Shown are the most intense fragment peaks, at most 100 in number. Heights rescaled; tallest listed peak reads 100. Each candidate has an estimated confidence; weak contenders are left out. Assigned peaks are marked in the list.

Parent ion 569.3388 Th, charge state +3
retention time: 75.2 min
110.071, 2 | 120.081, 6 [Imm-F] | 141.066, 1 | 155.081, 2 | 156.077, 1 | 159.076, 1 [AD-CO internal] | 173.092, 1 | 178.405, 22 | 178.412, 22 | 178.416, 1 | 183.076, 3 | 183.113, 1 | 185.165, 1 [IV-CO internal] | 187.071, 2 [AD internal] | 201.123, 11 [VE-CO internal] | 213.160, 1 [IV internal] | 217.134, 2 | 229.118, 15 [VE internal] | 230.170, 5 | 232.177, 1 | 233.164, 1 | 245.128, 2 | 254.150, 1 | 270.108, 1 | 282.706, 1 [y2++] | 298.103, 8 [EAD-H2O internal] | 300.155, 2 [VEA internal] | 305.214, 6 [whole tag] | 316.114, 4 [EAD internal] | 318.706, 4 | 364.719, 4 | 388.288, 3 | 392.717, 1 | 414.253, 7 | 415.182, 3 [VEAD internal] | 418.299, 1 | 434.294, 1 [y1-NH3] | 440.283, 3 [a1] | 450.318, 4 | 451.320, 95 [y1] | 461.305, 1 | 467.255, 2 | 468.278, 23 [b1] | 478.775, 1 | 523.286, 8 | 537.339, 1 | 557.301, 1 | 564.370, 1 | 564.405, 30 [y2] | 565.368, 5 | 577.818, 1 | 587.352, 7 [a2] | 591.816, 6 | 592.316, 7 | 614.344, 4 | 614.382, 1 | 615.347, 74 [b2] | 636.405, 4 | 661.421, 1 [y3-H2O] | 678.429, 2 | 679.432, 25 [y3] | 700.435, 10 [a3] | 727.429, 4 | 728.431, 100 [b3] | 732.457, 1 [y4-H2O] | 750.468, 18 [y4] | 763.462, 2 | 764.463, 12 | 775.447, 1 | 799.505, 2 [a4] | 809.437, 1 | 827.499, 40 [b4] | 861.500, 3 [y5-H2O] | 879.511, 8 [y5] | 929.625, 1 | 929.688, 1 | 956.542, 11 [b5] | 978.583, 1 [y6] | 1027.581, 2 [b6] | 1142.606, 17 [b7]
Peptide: [+304.2071]-YFIVEADIK[+304.2071] [very high, 99%]
PTMs: a TMTpro tag on the N-terminus and a TMTpro tag on K9; Elemental formula: C69[13C]14H130N12[15N]4O21; Precursor error: -0.1 ppm; Bonds covered: 8 of 8; Order taken from the database: none

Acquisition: The biological source of the sample is Homo sapiens. Sample details: strain: HCT116; material: cell lysate; extract: soluble fraction after 48-58 °C heat gradient; multiplexed treatments: water control, O-acetyl-ADP-ribose, ADP-ribose, nicotinamide, NAD, AMP (1 mM each). The protein sample was treated with trypsin for digestion. MS instrument: Orbitrap Fusion Lumos | fragmentation: HCD.